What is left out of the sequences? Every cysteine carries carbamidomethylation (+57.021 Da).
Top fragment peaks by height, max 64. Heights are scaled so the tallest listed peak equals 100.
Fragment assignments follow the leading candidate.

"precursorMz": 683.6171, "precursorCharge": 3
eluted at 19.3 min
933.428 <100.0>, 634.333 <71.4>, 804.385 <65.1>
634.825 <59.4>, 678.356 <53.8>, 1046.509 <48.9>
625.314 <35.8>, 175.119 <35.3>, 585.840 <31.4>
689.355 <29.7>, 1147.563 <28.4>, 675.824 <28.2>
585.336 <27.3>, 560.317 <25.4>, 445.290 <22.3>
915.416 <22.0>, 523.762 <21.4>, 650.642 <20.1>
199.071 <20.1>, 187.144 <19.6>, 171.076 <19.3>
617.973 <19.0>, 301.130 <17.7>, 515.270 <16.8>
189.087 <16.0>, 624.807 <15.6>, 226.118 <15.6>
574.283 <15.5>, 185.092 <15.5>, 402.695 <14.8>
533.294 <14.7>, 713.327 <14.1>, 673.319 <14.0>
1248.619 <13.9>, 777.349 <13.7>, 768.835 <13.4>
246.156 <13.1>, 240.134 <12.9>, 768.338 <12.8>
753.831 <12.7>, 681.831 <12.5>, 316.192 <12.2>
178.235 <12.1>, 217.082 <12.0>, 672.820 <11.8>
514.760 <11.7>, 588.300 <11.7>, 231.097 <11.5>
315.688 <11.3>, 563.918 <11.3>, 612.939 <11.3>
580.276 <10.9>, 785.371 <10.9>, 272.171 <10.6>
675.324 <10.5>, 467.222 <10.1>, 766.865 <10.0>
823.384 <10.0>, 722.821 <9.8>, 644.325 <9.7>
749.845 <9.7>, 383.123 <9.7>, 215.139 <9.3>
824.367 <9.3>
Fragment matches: y1+ at 175.119, TI-CO internal at 187.144, a2+ at 189.087, b2-H2O+ at 199.071, TI internal at 215.139, b2+ at 217.082, y2+ at 246.156, y7++ at 402.695, y4+ at 445.290, y8++ at 467.222, y9-H2O++ at 514.760, y9++ at 523.762, y5+ at 560.317, y10++ at 574.283, y11++ at 624.807, y12-H2O++ at 672.820, y12-NH3++ at 673.319, y12++ at 681.831, y6+ at 689.355, y14-H3PO4++ at 766.865, y7+ at 804.385, y15-H3PO4++ at 824.367, y8-H2O+ at 915.416, y8+ at 933.428, y9+ at 1046.509, y10+ at 1147.563, y11+ at 1248.619
Peptide call: ESSDS[Phospho]TNTTIEDEDAKAR
Confidence: high, 85%
Alternative assignments: ESSDST[Phospho]NTTIEDEDAKAR, very low, 10%
Error: +3.7 ppm; Intensity explained: 47%; Protein: Calcium/calmodulin-dependent protein kinase type II subunit beta (Camk2b, P28652); Location: 393-410; Observed mass: 2047.829 Da

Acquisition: This sample is of Mus musculus origin. The sample: strain: C57; material: sensorimotor cortex homogenate; treatment: monomeric alpha-synuclein (control); time: 3 months post-injection; extract: phosphopeptide enrichment (PolyMAC). Proteolysis was carried out with trypsin. Fragmentation: HCD; instrument: Orbitrap Fusion Lumos.